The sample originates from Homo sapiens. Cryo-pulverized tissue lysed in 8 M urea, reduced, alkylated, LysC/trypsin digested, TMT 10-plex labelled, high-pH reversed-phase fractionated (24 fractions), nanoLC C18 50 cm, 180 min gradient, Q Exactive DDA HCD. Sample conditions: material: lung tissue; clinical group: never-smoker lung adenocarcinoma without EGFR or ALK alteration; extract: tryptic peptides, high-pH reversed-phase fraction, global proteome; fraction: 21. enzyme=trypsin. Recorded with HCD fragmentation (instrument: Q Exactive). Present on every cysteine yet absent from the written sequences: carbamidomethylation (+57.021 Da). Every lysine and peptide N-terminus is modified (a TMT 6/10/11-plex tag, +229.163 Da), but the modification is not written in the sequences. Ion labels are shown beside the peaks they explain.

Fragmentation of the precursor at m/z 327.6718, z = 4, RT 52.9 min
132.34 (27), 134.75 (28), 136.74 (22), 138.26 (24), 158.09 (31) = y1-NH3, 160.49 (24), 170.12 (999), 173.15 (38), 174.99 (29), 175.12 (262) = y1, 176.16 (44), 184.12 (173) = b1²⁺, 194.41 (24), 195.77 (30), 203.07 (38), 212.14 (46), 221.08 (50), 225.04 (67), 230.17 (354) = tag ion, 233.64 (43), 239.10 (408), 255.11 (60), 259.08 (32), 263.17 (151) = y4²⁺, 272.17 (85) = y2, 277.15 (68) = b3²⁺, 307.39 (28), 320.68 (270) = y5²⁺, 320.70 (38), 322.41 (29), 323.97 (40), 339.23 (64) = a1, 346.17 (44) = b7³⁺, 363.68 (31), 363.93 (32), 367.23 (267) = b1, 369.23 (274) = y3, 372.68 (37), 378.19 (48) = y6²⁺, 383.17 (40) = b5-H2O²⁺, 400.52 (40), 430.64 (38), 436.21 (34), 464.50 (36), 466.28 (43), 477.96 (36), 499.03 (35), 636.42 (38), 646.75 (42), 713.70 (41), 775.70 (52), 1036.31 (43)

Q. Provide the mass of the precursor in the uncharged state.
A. It comes to 1306.658 Da, via (m/z − 1.00728) × 4.

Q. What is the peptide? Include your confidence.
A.
1. HADDDRPPR, 0.99

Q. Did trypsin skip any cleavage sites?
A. No site was missed.